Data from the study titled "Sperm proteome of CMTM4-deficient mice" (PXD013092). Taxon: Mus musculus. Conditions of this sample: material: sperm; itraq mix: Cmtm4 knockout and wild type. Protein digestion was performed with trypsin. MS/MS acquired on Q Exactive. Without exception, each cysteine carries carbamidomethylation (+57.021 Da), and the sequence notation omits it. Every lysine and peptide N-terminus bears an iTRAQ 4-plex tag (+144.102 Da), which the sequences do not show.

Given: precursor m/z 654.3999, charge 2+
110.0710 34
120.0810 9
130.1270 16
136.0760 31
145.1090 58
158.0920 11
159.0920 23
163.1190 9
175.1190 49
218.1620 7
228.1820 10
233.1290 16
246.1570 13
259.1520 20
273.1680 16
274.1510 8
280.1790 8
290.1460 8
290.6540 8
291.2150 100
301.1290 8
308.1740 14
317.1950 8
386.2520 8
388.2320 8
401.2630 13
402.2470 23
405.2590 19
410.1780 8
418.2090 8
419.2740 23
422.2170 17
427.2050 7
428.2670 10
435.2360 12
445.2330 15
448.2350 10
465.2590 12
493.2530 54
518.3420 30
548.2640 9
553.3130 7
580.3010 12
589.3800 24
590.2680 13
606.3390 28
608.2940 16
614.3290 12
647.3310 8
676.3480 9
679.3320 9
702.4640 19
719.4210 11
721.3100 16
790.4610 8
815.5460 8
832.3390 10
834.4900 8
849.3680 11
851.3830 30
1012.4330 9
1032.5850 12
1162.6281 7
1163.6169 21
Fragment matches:
| m/z | ion |
|---|---|
| 136.0760 | Y immonium |
| 145.1090 | whole tag |
| 280.1790 | a1 |
| 291.2150 | y1 |
| 308.1740 | b1 |
| 401.2630 | y2-H2O |
| 402.2470 | y2-NH3 |
| 419.2740 | y2 |
| 422.2170 | b2 |
| 465.2590 | a3 |
| 493.2530 | b3 |
| 518.3420 | y3 |
| 589.3800 | y4 |
| 606.3390 | b4 |
| 702.4640 | y5 |
| 719.4210 | b5 |
| 790.4610 | b6 |
| 815.5460 | y6 |
Ranking:
* YNALLAVQK: 99%
Modified residues: only the fixed ones | Calculated monoisotopic mass: 1306.7853 Da | Share of listed intensity explained: 45% | Cleavages seen: 8 of 8 | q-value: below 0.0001 | From protein: V-type proton ATPase subunit H (Atp6v1h, Q8BVE3) | Species: Mus musculus